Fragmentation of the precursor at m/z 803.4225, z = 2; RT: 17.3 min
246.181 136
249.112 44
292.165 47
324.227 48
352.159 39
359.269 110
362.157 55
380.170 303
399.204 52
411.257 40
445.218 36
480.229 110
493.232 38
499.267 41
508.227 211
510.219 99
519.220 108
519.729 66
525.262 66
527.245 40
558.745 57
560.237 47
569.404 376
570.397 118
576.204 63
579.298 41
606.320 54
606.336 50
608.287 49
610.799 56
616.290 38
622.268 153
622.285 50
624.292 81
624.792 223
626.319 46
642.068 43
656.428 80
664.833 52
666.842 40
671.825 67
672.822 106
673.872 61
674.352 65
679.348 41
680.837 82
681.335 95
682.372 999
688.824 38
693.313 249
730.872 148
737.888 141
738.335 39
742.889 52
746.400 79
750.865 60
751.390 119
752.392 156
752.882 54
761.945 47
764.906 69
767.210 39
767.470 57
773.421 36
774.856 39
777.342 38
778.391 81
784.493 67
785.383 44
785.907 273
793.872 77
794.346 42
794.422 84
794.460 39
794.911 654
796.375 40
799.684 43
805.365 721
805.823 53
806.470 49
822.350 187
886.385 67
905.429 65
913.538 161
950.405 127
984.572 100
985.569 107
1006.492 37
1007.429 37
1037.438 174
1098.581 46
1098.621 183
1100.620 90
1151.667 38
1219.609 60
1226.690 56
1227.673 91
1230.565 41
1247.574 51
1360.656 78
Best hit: NQHQNAEQSPLIVK
ID confidence: 99%
Mods: none; Precursor mass error: +2.1 ppm; Explained intensity: 56%
Identified fragments: 246.181 = y2 | 324.227 = int(PLI) | 359.269 = y3 | 362.157 = b3-H2O | 380.170 = b3 | 411.257 = int(SPLI) | 480.229 = a4 | 508.227 = b4 | 510.219 = b9-H2O++ | 519.220 = b9++ | 558.745 = b10-H2O++ | 569.404 = y5 | 622.268 = b5 | 624.292 = b11++ | 656.428 = y6 | 671.825 = b12-H2O++ | 680.837 = b12++ | 681.335 = b12++ 13C | 682.372 = y12++ | 693.313 = b6 | 737.888 = y13-NH3++ | 746.400 = y13++ | 767.470 = y7-NH3 | 784.493 = y7 | 794.422 = precursor-H2O++ | 794.911 = precursor-NH3++ | 822.350 = b7 | 913.538 = y8 | 950.405 = b8 | 984.572 = y9 | 985.569 = y9 13C | 1037.438 = b9 | 1098.621 = y10 | 1226.690 = y11 | 1230.565 = b11-NH3 | 1247.574 = b11 | 1360.656 = b12

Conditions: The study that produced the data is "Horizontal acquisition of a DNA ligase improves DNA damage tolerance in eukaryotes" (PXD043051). Source species: Adineta vaga. The digest was prepared with trypsin. Which instrument? timsTOF Pro.